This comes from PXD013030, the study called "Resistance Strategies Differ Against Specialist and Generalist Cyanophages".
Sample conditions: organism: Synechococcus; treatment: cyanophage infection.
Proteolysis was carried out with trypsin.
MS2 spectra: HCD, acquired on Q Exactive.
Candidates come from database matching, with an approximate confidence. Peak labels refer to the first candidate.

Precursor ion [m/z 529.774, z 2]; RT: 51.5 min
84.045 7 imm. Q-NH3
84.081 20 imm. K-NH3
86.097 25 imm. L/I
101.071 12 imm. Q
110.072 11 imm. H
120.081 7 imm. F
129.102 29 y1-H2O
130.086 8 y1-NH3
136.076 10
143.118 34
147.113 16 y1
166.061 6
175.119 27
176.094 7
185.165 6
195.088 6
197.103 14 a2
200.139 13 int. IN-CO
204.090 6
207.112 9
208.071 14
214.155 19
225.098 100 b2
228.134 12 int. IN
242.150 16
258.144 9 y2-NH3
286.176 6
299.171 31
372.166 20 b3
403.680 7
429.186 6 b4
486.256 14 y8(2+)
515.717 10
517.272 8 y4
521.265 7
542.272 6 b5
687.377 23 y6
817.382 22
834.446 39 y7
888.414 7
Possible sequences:
  SHFGINQQK (prob. 99%)
Modified residues: none
Chemical formula: C46H71N15O14
Explained intensity: 61%
Cleavages seen: 6 of 8
Measured neutral mass: 1057.533 Da
Residues whose order the peaks leave open: N6-Q8